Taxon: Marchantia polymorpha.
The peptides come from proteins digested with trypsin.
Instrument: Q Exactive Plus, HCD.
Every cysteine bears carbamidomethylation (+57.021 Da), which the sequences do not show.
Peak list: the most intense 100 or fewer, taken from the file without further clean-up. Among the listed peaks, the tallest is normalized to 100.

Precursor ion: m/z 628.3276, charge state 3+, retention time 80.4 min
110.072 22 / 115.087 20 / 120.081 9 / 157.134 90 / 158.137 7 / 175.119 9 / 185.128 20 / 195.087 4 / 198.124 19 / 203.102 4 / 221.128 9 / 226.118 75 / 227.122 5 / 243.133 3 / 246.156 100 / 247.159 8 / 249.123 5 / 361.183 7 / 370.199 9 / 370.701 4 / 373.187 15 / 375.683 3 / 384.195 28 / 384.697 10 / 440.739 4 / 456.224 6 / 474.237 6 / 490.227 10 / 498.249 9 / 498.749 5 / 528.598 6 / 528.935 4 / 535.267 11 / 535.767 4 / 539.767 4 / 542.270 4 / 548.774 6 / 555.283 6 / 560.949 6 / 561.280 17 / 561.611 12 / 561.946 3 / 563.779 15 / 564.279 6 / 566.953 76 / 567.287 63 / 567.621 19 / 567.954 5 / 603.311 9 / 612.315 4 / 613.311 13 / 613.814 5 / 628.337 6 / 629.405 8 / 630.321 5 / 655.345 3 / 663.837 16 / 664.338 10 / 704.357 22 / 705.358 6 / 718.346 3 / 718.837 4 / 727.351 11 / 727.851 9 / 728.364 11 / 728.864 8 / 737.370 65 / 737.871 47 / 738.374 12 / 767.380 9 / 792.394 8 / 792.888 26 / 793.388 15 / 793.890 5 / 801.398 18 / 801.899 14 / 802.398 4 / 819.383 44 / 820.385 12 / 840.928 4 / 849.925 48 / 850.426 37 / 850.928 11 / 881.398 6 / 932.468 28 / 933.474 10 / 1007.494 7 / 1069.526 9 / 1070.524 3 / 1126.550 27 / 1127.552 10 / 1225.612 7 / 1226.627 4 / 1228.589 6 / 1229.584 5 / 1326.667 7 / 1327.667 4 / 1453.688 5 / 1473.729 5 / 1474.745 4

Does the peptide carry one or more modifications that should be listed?
No, none to report.

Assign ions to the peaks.
| m/z | ion |
|---|---|
| 110.072 | Imm-H |
| 120.081 | Imm-F |
| 157.134 | a2+ |
| 158.137 | a2+ 13C |
| 175.119 | y1+ |
| 185.128 | b2+ |
| 195.087 | int GH |
| 198.124 | int PQ-CO |
| 221.128 | int FT-CO |
| 226.118 | int PQ |
| 227.122 | int PQ 13C |
| 243.133 | int LE |
| 246.156 | y2+ |
| 247.159 | y2+ 13C |
| 249.123 | int FT |
| 361.183 | y3+ |
| 373.187 | int PQF |
| 474.237 | int PQFT |
| 490.227 | y4+ |
| 535.267 | y9++ |
| 535.767 | y9++ 13C |
| 563.779 | y10++ |
| 564.279 | y10++ 13C |
| 566.953 | y15+++ |
| 567.287 | y15+++ 13C |
| 567.621 | y15+++ 13C2 |
| 567.954 | y15+++ 13C3 |
| 603.311 | y5+ |
| 613.311 | y11++ |
| 613.814 | y11++ 13C |
| 630.321 | int PQFTVG |
| 663.837 | y12++ |
| 664.338 | y12++ 13C |
| 704.357 | y6+ |
| 705.358 | y6+ 13C |
| 728.364 | y13-H2O++ |
| 728.864 | y13-H2O++ 13C |
| 737.370 | y13++ |
| 737.871 | y13++ 13C |
| 738.374 | y13++ 13C2 |
| 792.394 | y14-H2O++ |
| 792.888 | y14-NH3++ |
| 793.388 | y14-NH3++ 13C |
| 793.890 | y14-NH3++ 13C2 |
| 801.398 | y14++ |
| 801.899 | y14++ 13C |
| 802.398 | y14++ 13C2 |
| 819.383 | y7+ |
| 820.385 | y7+ 13C |
| 840.928 | y15-H2O++ |
| 849.925 | y15++ |
| 850.426 | y15++ 13C |
| 850.928 | y15++ 13C2 |
| 932.468 | y8+ |
| 933.474 | y8+ 13C |
| 1069.526 | y9+ |
| 1070.524 | y9+ 13C |
| 1126.550 | y10+ |
| 1127.552 | y10+ 13C |
| 1225.612 | y11+ |
| 1326.667 | y12+ |
| 1327.667 | y12+ 13C |
| 1473.729 | y13+ |

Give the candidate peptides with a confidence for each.
* AIPQFTVGHLDTLEDAR | secure, 99%